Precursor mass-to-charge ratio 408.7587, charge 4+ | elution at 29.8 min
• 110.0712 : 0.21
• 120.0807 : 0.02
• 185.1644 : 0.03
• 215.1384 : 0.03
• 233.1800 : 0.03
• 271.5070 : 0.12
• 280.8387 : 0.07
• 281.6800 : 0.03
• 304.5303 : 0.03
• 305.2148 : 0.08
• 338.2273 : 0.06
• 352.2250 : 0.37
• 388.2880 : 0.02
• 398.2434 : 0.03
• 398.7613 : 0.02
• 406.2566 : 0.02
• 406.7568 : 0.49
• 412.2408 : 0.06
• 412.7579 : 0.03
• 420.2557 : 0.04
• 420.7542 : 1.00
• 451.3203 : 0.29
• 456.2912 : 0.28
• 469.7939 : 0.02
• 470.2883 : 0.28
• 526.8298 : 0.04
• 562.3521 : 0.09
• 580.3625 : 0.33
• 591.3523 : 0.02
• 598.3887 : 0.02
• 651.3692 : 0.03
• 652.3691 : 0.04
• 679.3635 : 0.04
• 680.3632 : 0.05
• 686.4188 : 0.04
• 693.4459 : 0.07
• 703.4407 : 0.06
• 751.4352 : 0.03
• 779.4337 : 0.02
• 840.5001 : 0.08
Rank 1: [+304.2071]-RLEHVLEK[+304.2071]
How sure: confident, 99%
PTMs: a TMTpro tag on the N-terminus and a TMTpro tag on K8 | Error: +2.5 ppm | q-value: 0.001 | Stretches of unproven order: R1-E3
Annotated peaks:
m/z 420.7542: b4^2
m/z 352.2250: b3^2
m/z 580.3625: y2
m/z 451.3203: y1
m/z 470.2883: b5^2
m/z 110.0712: Imm-H
m/z 562.3521: y2-18
m/z 840.5001: b4
m/z 305.2148: intact tag
m/z 693.4459: y3
m/z 280.8387: b4^3
m/z 703.4407: b3
m/z 412.2408: b4-17^2
m/z 526.8298: b6^2
m/z 686.4188: b3-17
m/z 281.6800: y2-18^2
m/z 591.3523: b7^2

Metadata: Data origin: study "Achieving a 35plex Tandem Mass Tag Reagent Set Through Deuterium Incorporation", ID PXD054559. The sample under study is from Homo sapiens. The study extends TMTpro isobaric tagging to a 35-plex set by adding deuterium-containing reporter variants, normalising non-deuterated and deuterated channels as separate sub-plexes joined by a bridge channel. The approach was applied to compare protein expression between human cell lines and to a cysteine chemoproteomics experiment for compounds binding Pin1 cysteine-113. Protein digestion was performed with trypsin. The peptide ions were fragmented by HCD.